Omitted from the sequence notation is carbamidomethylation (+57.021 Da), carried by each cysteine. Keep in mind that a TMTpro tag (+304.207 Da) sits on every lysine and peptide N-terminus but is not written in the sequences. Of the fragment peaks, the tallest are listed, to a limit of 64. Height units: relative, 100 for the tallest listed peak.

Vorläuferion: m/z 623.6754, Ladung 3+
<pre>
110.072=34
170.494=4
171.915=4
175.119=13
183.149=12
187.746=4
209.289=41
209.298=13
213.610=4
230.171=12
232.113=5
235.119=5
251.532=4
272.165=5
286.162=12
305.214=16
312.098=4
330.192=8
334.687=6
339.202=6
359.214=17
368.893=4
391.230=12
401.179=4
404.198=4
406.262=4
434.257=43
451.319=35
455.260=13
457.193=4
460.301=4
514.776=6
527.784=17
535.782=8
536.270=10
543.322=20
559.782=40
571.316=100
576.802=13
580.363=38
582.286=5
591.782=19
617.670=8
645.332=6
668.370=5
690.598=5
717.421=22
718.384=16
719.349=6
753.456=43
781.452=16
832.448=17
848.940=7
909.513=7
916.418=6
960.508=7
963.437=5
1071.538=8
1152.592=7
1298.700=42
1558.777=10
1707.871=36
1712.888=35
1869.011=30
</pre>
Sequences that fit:
  EHPIQQDHEK 0.99
Formula: C69[13C]14H131N19[15N]4O25
Calculated monoisotopic mass: 1868.0038 Da
Error: +0.3 ppm
Explained intensity: 65%
Backbone bonds with an ion: 9 of 9
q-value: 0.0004
Precursor neutral mass: 1868.004 Da
Order not fixed by the main ion series: none
Peak labels: [(110.072, "immonium H"), (235.119, "internal HP"), (286.162, "b2^2+"), (305.214, "intact tag"), (334.687, "b3^2+"), (339.202, "internal PIQ"), (359.214, "y3^2+"), (391.230, "b4^2+"), (406.262, "a1"), (434.257, "b1"), (451.319, "y1"), (455.260, "b5^2+"), (535.782, "y6-H2O^2+"), (536.270, "y6-NH3^2+"), (543.322, "a2"), (571.316, "b2"), (576.802, "b7^2+"), (580.363, "y2"), (582.286, "internal PIQQD"), (617.670, "precursor-H2O^3+"), (645.332, "b8^2+"), (668.370, "b3"), (717.421, "y3"), (718.384, "y9^2+"), (719.349, "internal PIQQDH"), (753.456, "a4"), (781.452, "b4"), (832.448, "y4"), (909.513, "b5"), (960.508, "y5"), (1071.538, "y6-NH3"), (1152.592, "b7"), (1298.700, "y8"), (1869.011, "precursor")]

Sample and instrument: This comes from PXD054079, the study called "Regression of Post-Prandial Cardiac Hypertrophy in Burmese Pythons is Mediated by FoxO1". Derived from Python bivittatus. Sample details: material: heart ventricle tissue; mixed: pooled feeding timepoints (TMT multiplex). For digestion, trypsin was used. Which instrument? Q Exactive HF-X. The software merged each recognised isotope cluster into one peak at charge 1.